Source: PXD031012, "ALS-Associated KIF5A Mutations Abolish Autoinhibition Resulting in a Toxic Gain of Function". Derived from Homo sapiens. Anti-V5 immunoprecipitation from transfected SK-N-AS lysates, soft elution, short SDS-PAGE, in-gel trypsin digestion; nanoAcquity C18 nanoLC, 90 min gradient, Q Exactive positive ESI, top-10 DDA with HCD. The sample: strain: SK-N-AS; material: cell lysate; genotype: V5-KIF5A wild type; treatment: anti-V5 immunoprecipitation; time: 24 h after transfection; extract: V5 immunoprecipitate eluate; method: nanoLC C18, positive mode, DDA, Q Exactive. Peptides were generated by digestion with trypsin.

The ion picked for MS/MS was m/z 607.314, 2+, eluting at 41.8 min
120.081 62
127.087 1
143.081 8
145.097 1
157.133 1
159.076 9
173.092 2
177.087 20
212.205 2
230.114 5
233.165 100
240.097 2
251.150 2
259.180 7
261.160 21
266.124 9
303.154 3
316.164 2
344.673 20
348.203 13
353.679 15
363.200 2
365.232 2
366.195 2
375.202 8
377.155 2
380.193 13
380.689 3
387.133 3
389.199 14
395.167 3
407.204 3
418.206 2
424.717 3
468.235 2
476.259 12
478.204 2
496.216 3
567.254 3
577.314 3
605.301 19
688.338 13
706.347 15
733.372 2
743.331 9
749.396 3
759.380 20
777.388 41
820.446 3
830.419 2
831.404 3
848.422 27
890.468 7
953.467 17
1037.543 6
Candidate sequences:
- LFPLHQETAAS, 90%
Formula: C55H84N14O17
Calculated monoisotopic mass: 1212.6139 Da
Bonds covered: 3 of 10
From protein: Kinesin heavy chain isoform 5A (KIF5A, Q12840)
Fragment annotation: F immonium at 120.081, int(AA) at 143.081, int(TA-CO) at 145.097, y2-H2O at 159.076, int(TA) at 173.092, y2 at 177.087, y3-H2O at 230.114, a2 at 233.165, int(LH) at 251.150, b2 at 261.160, int(HQ) at 266.124, int(PLH) at 348.203, int(HQE-H2O) at 377.155, int(HQE) at 395.167, b7-NH3++ at 424.717, y9-H2O++ at 468.235, int(PLHQ) at 476.259, int(HQET) at 496.216, int(PLHQE) at 605.301, int(PLHQET) at 706.347, y7 at 743.331, b7-NH3 at 848.422, y9 at 953.467, b9 at 1037.543